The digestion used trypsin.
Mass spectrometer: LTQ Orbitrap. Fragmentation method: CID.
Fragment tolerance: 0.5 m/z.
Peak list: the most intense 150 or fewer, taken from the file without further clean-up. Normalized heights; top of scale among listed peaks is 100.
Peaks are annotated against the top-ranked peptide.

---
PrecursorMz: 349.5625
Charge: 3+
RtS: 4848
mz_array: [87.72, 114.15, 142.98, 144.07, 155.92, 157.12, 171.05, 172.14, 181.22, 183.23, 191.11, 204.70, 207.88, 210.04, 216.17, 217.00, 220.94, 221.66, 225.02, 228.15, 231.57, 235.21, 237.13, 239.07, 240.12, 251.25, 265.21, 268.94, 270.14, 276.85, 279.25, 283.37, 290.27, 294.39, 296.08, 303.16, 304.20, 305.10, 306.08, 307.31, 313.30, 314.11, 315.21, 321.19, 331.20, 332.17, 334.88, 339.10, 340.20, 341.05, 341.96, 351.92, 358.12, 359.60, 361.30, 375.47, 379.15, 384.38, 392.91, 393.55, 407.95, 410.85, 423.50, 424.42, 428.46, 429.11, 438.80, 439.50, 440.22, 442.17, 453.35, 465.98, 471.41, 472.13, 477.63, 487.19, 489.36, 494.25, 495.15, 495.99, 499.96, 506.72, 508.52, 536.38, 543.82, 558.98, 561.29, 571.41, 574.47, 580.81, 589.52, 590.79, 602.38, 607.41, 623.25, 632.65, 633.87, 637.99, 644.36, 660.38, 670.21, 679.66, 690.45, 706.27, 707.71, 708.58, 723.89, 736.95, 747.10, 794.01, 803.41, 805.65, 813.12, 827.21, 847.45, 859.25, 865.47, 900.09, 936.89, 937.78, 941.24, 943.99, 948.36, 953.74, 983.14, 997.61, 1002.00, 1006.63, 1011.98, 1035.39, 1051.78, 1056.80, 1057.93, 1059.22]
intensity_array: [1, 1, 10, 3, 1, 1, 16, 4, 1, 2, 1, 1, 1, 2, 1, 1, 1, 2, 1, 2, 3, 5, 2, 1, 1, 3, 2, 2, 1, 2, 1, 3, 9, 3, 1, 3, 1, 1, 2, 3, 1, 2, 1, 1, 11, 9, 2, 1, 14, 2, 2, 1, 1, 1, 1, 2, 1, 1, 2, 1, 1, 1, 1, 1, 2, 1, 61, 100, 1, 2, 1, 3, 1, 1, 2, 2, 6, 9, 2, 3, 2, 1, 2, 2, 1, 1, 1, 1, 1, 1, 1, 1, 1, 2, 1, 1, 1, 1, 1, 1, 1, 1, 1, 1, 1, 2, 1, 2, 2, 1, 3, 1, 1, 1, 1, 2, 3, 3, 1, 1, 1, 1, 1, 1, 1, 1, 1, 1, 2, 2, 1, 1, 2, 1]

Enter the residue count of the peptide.
10 residues in total.

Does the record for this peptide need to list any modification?
The answer is no.

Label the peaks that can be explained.
494.25 = y4, 438.80 = y8++, 171.05 = b2, 142.98 = a2, 495.15 = y4 13C

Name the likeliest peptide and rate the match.
AVGLVLPHLK [95%]

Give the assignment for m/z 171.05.
m/z 171.05 is identified as b2, representing the first 2 residues (AV), charge 1+.